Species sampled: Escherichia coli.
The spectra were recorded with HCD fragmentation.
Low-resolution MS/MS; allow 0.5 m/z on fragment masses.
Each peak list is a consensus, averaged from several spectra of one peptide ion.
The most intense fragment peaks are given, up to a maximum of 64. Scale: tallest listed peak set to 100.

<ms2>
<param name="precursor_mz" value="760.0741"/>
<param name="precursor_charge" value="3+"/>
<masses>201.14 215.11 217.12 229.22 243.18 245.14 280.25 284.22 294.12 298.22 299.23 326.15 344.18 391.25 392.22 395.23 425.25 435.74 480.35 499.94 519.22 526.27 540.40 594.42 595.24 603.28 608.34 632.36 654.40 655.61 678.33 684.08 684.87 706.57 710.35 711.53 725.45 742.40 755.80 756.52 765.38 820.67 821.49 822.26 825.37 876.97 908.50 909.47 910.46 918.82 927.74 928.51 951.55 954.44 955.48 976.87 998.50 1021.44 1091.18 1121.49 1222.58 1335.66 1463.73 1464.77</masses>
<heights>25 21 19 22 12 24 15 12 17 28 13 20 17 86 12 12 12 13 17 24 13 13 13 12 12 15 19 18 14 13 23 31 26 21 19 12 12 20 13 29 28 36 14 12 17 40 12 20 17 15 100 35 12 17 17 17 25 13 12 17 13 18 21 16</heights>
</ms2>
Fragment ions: 927.74 = y17^2+; 391.25 = y4; 876.97 = y16^2+; 820.67 = y15^2+; 684.08 = y19^3+; 298.22 = a3; 998.50 = y9; 201.14 = a2; 499.94 = y9^2+; 229.22 = b2; 706.57 = y13^2+; 326.15 = b3; 632.36 = y6; 294.12 = y3; 519.22 = y5; 755.80 = y14^2+; 526.27 = b5; 395.23 = y11^3+; 425.25 = b4; 392.22 = y4 isotope
Top candidate: LDPVTLEVTQAIHNDLKPFGA (99%)
Modifications: none
Protein: Uncharacterized protein YncE (yncE, P76116)
Stretches of unproven order: L1-D2, T9-Q10, A11-I12, H13-D15, F19-A21